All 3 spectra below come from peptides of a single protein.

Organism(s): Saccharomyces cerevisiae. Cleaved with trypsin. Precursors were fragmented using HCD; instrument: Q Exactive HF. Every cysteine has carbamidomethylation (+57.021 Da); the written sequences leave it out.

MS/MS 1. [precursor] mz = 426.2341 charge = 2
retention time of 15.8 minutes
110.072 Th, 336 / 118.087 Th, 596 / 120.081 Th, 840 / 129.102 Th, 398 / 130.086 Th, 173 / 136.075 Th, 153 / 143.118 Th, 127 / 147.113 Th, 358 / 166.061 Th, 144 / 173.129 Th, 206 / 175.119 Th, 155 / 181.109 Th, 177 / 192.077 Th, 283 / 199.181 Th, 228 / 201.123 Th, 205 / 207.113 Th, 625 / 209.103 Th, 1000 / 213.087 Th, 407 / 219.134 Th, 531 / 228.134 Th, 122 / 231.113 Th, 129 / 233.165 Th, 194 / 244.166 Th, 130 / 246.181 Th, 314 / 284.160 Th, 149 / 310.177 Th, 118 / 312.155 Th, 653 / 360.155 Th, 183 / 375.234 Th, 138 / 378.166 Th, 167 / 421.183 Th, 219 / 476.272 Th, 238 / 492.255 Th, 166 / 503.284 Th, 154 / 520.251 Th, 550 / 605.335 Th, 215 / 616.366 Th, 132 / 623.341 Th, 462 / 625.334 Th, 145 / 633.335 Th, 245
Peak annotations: 118.087 -> y1, 219.134 -> y2, 209.103 -> b2, 421.183 -> b4, 520.251 -> b5, 633.335 -> b6, 201.123 -> y2-H2O, 181.109 -> a2, 492.255 -> a5, 312.155 -> int. PDV, 110.072 -> immonium H
Call: AHPDVLTV (very high)

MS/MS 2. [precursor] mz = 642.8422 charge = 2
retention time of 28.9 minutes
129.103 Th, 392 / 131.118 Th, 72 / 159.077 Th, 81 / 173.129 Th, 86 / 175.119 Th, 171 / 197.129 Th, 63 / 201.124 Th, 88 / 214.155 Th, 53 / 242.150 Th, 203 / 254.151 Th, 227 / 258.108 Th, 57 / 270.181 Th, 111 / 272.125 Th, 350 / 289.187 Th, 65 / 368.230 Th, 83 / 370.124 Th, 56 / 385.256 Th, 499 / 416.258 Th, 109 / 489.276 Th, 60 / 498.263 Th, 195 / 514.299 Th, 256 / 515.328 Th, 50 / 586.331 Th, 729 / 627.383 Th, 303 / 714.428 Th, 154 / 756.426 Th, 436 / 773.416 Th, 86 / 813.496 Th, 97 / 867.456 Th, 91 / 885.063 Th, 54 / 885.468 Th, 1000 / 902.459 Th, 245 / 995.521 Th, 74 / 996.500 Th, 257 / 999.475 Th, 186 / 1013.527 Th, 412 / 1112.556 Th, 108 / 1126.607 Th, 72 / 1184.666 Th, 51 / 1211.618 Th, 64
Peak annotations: 175.119 -> y1, 385.256 -> y3, 514.299 -> y4, 627.383 -> y5, 756.426 -> y6, 885.468 -> y7, 1013.527 -> y8, 1126.607 -> y9, 159.077 -> b2, 368.230 -> y3-NH3, 867.456 -> y7-H2O, 995.521 -> y8-H2O, 996.500 -> y8-NH3, 498.263 -> y8-H2O++, 254.151 -> b3-H2O, 173.129 -> int. SL-CO, 201.124 -> int. SL, 214.155 -> int. LQ-CO, 242.150 -> int. LQ, 258.108 -> int. QE
Call: ASLQEELEPLR (very high)

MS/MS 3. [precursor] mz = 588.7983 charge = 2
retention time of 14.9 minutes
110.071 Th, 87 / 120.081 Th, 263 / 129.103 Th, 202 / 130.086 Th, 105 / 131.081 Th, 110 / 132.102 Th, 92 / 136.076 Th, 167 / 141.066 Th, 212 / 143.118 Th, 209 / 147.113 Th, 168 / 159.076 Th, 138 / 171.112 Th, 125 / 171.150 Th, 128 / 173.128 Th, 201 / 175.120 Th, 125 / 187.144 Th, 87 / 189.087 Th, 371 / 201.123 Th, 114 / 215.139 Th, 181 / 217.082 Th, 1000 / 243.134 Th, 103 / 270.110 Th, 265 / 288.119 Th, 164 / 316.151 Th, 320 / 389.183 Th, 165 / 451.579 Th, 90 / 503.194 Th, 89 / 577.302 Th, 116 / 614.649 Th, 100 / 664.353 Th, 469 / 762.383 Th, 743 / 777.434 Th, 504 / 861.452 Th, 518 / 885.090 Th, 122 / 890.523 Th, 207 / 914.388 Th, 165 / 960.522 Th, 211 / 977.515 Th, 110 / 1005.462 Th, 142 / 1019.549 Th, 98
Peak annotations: 147.113 -> y1, 577.302 -> y5, 762.383 -> y7, 861.452 -> y8, 960.522 -> y9, 217.082 -> b2, 316.151 -> b3, 129.103 -> y1-H2O, 130.086 -> y1-NH3, 189.087 -> a2
Call: SEVVGQMDAIK (very high)

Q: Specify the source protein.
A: Heat shock protein 104 (HSP104, P31539).

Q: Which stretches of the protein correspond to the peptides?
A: ASLQEELEPLR (453-463), SEVVGQMDAIK (578-588), AHPDVLTV (691-698).

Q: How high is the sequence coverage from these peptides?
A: Covered residues: 30/908 (3%).